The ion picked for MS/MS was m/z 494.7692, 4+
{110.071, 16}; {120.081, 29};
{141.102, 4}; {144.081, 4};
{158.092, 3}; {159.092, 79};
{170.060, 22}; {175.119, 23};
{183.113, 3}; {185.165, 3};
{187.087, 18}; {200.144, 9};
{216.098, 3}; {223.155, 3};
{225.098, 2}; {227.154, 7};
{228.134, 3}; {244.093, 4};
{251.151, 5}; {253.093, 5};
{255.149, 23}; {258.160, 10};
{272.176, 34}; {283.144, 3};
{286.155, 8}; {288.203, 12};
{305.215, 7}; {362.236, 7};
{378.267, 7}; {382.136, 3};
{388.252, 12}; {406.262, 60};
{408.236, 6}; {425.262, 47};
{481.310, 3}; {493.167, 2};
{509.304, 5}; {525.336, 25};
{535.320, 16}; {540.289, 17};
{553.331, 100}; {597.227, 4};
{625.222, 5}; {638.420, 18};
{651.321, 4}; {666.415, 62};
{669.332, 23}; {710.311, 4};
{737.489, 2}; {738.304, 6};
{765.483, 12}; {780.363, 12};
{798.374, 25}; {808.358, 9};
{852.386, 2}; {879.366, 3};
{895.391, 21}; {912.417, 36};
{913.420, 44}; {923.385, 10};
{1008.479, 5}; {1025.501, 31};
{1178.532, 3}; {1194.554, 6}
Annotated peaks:
  175.119 y1 +R
  288.203 y2 +L
  425.262 y3 +H
  540.289 y4 +D
  669.332 y5 +E
  798.374 y6 +E
  912.417 y7 +N
  1025.501 y8 +I
  406.262 b1 +[+304.2071]-T
  553.331 b2 +F
  666.415 b3 +L
  765.483 b4 +V
  158.092 y1-NH3
  408.236 y3-NH3
  651.321 y5-H2O
  780.363 y6-H2O
  895.391 y7-NH3
  1008.479 y8-NH3
  1194.554 y9-NH3
  535.320 b2-H2O
  378.267 a1
  525.336 a2
  638.420 a3
  737.489 a4
  216.098 NE-CO internal
  223.155 HL-CO internal
  225.098 DH-CO internal
  228.134 IN internal
  244.093 NE internal
  251.151 HL internal
  253.093 DH internal
  258.160 VW-CO internal
  286.155 VW internal
  382.136 EDH internal
  110.071 H immonium
  120.081 F immonium
  159.092 W immonium
  305.215 whole tag
Top hit: [+304.2071]-TFLVWINEEDHLR
Confidence in the match: 0.99
Also possible: none
Theoretical neutral mass: 1975.0488 Da | Precursor mass error: -0.6 ppm | Intensity explained: 75% | From protein: Creatine kinase B-type (Ckb, P07335) | Residues: 224-236 | Protein's organism: Rattus norvegicus | Precursor neutral mass: 1975.048 Da

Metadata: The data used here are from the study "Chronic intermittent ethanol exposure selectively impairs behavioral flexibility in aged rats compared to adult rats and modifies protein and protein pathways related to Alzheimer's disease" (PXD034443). Sample source (organism): Rattus norvegicus. Sample conditions: material: hippocampus; time: aged (70 weeks old at start); tmt mix: ethanol gavage and water gavage rats; fraction: 8. Protein digestion was performed with trypsin. Acquisition instrument: Q Exactive HF.